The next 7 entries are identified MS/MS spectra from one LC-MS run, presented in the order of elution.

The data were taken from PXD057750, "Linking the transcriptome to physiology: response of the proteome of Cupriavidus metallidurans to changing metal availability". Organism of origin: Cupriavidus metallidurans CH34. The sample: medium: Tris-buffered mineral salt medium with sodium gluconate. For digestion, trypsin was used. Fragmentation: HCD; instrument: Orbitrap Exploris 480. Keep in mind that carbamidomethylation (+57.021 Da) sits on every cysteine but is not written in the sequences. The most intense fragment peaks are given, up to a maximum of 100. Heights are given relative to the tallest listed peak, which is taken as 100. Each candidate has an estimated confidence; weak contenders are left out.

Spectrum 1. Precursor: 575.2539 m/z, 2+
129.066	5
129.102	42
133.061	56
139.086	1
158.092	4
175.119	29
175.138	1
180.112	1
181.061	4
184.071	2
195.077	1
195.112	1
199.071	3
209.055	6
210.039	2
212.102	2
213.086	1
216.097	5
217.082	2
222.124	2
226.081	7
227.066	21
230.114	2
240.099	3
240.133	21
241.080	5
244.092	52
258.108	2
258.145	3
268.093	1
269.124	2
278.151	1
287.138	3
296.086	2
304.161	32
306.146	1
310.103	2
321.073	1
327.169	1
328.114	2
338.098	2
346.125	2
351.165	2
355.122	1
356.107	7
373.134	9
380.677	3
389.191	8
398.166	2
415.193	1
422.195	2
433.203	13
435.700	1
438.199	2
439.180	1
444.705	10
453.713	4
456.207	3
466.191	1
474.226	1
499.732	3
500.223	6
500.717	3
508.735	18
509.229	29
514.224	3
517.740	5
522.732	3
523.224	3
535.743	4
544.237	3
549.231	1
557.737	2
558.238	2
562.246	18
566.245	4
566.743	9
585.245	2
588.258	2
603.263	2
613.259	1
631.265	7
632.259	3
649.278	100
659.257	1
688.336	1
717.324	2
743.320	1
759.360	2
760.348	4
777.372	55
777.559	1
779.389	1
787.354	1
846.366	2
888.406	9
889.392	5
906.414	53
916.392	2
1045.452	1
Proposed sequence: DQEKSEEER
Probability correct: 0.99
Peak assignments:
m/z 175.12: y1
m/z 304.16: y2
m/z 433.20: y3
m/z 562.25: y4
m/z 649.28: y5
m/z 777.37: y6
m/z 389.19: y6^2
m/z 906.41: y7
m/z 453.71: y7^2
m/z 517.74: y8^2
m/z 244.09: b2
m/z 373.13: b3
m/z 588.26: b5
m/z 158.09: y1-NH3
m/z 287.14: y2-NH3
m/z 415.19: y3-H2O
m/z 544.24: y4-H2O
m/z 631.27: y5-H2O
m/z 759.36: y6-H2O
m/z 760.35: y6-NH3
m/z 380.68: y6-NH3^2
m/z 888.41: y7-H2O
m/z 889.39: y7-NH3
m/z 444.71: y7-H2O^2
m/z 508.74: y8-H2O^2
m/z 509.23: y8-NH3^2
m/z 226.08: b2-H2O
m/z 227.07: b2-NH3
m/z 355.12: b3-H2O
m/z 356.11: b3-NH3
m/z 216.10: a2
m/z 566.25: p-H2O^2
m/z 566.74: p-NH3^2
m/z 199.07: SE-H2O internal
m/z 217.08: SE internal
m/z 230.11: QE-CO internal
m/z 240.10: QE-H2O internal
m/z 240.13: EK-H2O internal
m/z 258.11: QE internal
m/z 258.15: EK internal
m/z 328.11: SEE-H2O internal
m/z 346.13: SEE internal

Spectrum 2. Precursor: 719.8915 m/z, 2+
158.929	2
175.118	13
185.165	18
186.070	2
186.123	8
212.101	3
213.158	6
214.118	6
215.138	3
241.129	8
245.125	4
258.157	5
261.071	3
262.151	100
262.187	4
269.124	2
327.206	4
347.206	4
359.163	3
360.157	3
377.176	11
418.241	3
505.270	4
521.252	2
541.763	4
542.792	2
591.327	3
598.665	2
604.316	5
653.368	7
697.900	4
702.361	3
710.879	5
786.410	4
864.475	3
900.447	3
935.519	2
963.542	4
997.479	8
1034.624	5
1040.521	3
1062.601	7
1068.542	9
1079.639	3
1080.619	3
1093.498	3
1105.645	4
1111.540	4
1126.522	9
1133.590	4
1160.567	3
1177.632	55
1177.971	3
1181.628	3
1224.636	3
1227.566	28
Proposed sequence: TRLPANPNVVN[+0.9840]SR
Probability correct: 0.99
Peak assignments:
m/z 175.12: y1
m/z 262.15: y2
m/z 377.18: y3
m/z 786.41: y7
m/z 900.45: y8
m/z 1068.54: y10
m/z 1181.63: y11
m/z 591.33: y11^2
m/z 258.16: b2
m/z 653.37: b6
m/z 864.48: b8
m/z 963.54: b9
m/z 1062.60: b10
m/z 1177.63: b11
m/z 245.13: y2-NH3
m/z 359.16: y3-H2O
m/z 360.16: y3-NH3
m/z 241.13: b2-NH3
m/z 710.88: p-H2O^2
m/z 186.12: NV-CO internal
m/z 212.10: NP internal
m/z 214.12: NV internal

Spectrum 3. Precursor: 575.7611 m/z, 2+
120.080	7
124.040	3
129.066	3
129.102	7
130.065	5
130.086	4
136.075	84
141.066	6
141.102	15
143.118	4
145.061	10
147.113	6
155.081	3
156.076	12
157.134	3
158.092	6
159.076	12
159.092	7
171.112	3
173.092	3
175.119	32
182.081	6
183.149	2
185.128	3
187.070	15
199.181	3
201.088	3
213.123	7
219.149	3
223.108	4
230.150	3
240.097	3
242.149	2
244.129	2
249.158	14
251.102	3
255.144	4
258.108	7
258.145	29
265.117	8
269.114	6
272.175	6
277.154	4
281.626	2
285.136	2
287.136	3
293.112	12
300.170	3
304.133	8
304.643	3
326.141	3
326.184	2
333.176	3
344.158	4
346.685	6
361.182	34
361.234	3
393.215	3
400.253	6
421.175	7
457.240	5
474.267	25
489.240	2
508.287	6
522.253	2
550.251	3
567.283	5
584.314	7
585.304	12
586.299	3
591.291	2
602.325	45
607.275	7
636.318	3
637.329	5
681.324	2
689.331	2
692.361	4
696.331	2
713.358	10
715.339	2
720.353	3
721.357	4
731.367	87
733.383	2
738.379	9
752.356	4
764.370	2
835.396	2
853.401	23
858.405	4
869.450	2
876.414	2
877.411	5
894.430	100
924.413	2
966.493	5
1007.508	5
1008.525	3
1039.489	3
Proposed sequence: GEAEQFYAVH
Probability correct: 0.90
Peak assignments:
m/z 156.08: y1
m/z 255.14: y2
m/z 326.18: y3
m/z 489.24: y4
m/z 636.32: y5
m/z 764.37: y6
m/z 187.07: b2
m/z 258.11: b3
m/z 240.10: b3-H2O
m/z 159.08: a2
m/z 120.08: F immonium
m/z 136.08: Y immonium

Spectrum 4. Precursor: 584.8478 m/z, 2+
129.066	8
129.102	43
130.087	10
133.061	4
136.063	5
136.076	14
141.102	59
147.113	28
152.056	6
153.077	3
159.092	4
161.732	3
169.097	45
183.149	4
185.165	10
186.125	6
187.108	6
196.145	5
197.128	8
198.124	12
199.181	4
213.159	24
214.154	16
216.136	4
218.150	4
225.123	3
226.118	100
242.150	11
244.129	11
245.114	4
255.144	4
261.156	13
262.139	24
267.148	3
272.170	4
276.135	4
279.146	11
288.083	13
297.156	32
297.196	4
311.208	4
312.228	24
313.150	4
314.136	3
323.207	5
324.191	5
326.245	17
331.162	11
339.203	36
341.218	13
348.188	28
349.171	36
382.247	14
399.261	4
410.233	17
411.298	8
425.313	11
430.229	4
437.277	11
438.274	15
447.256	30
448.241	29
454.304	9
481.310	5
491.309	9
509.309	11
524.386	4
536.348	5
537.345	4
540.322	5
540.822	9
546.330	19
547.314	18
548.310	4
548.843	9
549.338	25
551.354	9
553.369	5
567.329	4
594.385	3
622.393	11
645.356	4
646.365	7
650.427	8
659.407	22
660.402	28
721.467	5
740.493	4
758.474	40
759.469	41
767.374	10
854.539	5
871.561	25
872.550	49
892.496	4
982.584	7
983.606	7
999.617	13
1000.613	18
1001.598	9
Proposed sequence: APQIVLVVSN[+0.9840]K
Probability correct: 0.98
Peak assignments:
m/z 147.11: y1
m/z 262.14: y2
m/z 349.17: y3
m/z 448.24: y4
m/z 547.31: y5
m/z 660.40: y6
m/z 759.47: y7
m/z 872.55: y8
m/z 1000.61: y9
m/z 549.34: y10^2
m/z 169.10: b2
m/z 297.16: b3
m/z 410.23: b4
m/z 509.31: b5
m/z 622.39: b6
m/z 721.47: b7
m/z 129.10: y1-H2O
m/z 130.09: y1-NH3
m/z 244.13: y2-H2O
m/z 245.11: y2-NH3
m/z 331.16: y3-H2O
m/z 430.23: y4-H2O
m/z 854.54: y8-H2O
m/z 982.58: y9-H2O
m/z 540.32: y10-H2O^2
m/z 540.82: y10-NH3^2
m/z 279.15: b3-H2O
m/z 141.10: a2
m/z 382.25: a4
m/z 312.23: VLV internal
m/z 326.25: IVL internal
m/z 339.20: PQI internal
m/z 341.22: QIV internal
m/z 399.26: LVVS internal
m/z 411.30: VLVV internal
m/z 425.31: IVLV internal
m/z 438.27: PQIV internal
m/z 454.30: QIVL internal
m/z 551.35: PQIVL internal
m/z 650.43: PQIVLV internal

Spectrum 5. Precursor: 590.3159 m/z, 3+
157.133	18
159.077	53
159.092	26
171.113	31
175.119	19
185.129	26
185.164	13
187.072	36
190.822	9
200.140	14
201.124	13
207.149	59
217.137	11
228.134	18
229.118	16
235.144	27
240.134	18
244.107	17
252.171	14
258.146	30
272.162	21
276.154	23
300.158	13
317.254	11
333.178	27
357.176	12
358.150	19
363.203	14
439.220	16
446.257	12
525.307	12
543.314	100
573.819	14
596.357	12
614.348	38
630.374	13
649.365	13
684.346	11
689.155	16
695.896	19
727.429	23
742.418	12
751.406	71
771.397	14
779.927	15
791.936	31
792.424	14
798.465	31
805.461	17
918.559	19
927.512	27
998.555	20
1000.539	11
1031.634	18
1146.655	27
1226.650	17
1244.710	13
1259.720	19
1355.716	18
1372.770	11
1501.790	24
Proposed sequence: DALGWNLAEALAPLGEK selected as M+1
Probability correct: 0.99
Peak assignments:
m/z 276.15: y2
m/z 333.18: y3
m/z 446.26: y4
m/z 543.31: y5
m/z 272.16: y5^2
m/z 614.35: y6
m/z 727.43: y7
m/z 798.47: y8
m/z 927.51: y9
m/z 998.56: y10
m/z 187.07: b2
m/z 300.16: b3
m/z 357.18: b4
m/z 258.15: y2-H2O
m/z 525.31: y5-H2O
m/z 159.08: a2
m/z 358.15: GWN internal
m/z 159.09: W immonium

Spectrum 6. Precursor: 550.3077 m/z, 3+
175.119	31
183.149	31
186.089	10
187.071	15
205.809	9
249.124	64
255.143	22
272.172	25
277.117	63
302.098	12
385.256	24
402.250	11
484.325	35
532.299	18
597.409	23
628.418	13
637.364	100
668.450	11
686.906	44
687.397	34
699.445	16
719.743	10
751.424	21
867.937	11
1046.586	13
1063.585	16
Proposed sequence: FEVPIPEFALVLPR + a sodium ion in place of a proton (+21.982 Da) (site open)
Probability correct: 0.90
Peak assignments:
m/z 175.12: y1
m/z 272.17: y2
m/z 385.26: y3
m/z 484.33: y4
m/z 597.41: y5
m/z 668.45: y6
m/z 1063.59: y9
m/z 532.30: y9^2
m/z 637.36: y11^2
m/z 686.91: y12^2
m/z 751.42: y13^2
m/z 277.12: b2
m/z 255.14: y2-NH3
m/z 249.12: a2

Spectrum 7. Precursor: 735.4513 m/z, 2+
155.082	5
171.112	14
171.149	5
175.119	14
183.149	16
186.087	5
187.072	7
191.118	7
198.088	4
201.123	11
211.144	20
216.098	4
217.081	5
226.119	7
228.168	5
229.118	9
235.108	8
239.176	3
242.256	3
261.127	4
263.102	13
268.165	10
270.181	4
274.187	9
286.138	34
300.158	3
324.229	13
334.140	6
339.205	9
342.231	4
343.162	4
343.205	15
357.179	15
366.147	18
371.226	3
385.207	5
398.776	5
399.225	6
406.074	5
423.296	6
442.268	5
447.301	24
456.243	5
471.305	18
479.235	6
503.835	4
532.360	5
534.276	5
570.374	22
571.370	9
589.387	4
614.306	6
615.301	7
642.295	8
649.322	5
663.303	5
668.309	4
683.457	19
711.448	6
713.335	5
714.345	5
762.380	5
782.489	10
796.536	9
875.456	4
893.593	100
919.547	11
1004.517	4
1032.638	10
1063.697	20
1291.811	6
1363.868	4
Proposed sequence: PGLAVLHAALAPLAR
Probability correct: 0.90
Peak assignments:
m/z 175.12: y1
m/z 711.45: y7
m/z 782.49: y8
m/z 919.55: y9
m/z 1032.64: y10
m/z 155.08: b2
m/z 268.17: b3
m/z 339.21: b4
m/z 371.23: b8-H2O^2